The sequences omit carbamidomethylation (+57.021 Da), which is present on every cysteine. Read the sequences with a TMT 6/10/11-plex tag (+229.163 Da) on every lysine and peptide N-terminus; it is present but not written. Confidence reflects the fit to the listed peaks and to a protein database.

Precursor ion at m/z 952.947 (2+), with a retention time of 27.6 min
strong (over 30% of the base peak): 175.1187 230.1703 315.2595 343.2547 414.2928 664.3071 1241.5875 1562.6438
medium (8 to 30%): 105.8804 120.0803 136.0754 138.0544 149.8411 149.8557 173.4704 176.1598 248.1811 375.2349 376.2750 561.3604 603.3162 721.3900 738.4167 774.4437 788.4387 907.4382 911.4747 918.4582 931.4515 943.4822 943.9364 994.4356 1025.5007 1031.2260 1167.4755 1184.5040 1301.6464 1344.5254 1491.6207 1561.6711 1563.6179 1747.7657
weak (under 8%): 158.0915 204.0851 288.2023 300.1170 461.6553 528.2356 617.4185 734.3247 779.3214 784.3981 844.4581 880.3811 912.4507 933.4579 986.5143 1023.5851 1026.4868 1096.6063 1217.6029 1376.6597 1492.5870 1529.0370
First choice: IAFCW(kyn)NTDCESLR
Chance of being right: 90%
Modifications: oxidation to kynurenine on W5; Molecular formula: C78[13C]4H126N21[15N]O26S2; Intensity explained: 61%; Cleavages seen: 11 of 12; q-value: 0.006; Protein: Uncharacterized protein (CHLRE_07g321400v5, A0A2K3DJ22); Organism: Chlamydomonas reinhardtii; Neutral mass: 1903.879 Da
Explained peaks: 175.1187 is y1 | 288.2023 is y2 | 375.2349 is y3 | 664.3071 is y5 | 779.3214 is y6 | 880.3811 is y7 | 994.4356 is y8 | 1184.5040 is y9 | 1344.5254 is y10 | 1491.6207 is y11 | 1562.6438 is y12 | 343.2547 is b1 | 414.2928 is b2 | 561.3604 is b3 | 721.3900 is b4 | 911.4747 is b5 | 1025.5007 is b6 | 1241.5875 is b8 | 158.0915 is y1-NH3 | 1167.4755 is y9-NH3 | 315.2595 is a1 | 943.9364 is precursor-H2O++ | 120.0803 is immonium F | 230.1703 is tag ion

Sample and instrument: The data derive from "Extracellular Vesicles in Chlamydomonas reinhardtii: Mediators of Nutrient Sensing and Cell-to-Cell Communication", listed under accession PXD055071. Taxon: Chlamydomonas reinhardtii. Sample conditions: material: extracellular vesicles from culture medium. Proteins were cut into peptides with trypsin. Note that the data were acquired on Orbitrap Fusion with HCD fragmentation.